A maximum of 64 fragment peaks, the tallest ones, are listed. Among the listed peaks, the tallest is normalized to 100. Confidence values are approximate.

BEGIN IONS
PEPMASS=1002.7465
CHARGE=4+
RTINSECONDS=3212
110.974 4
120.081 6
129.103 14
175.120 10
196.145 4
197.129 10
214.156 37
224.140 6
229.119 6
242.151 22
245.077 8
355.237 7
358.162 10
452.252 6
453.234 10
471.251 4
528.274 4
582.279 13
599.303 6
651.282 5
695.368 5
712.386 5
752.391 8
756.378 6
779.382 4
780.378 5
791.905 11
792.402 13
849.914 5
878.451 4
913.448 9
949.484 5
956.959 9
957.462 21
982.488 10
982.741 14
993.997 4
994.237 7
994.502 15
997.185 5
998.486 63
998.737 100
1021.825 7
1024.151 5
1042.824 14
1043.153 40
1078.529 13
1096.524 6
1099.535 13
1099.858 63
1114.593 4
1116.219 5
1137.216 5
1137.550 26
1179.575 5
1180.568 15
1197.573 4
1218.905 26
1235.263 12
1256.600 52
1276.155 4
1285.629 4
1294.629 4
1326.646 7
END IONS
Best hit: QILDELGIGGERLEM[Oxidation]FFMSGADAGKFTEAVKEMTDR [50%] or QILDELGIGGERLEMFFM[Oxidation]SGADAGKFTEAVKEMTDR [35%]
Species: Methanococcus maripaludis
Neutral mass: 4006.957 Da
Annotation (top candidate):
imm F	120.081
y1	175.120
a2	214.156
b2-H2O	224.140
b2	242.151
b3	355.237
LDE internal	358.162
b4-H2O	452.252
b4-NH3	453.234
ILDE internal	471.251
y14 3+	528.274
b5-NH3	582.279
b5	599.303
y5	651.282
b6-NH3	695.368
b6	712.386
b7-NH3	752.391
y13 2+	756.378
y6	779.382
y14 2+	791.905
y14 2+ iso1	792.402
y7	878.451
y17 2+	913.448
y8	949.484
y18 2+	956.959
precursor-NH3 4+	998.486
precursor-NH3 4+ iso1	998.737
y28 3+	1042.824
y28 3+ iso1	1043.153
y9	1078.529
y30 3+	1099.535
y31 3+	1137.216
y10	1179.575
y11	1326.646

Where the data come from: Species listed for the study: Nitratidesulfovibrio vulgaris str. Hildenborough and Methanococcus maripaludis S2. Experimental condition: treatment: monoculture; material: whole cells; medium: CCMA medium, anaerobic, 37 °C; time: stationary phase. Digestion was done with trypsin. Instrument = Orbitrap Exploris 480; fragmentation = HCD.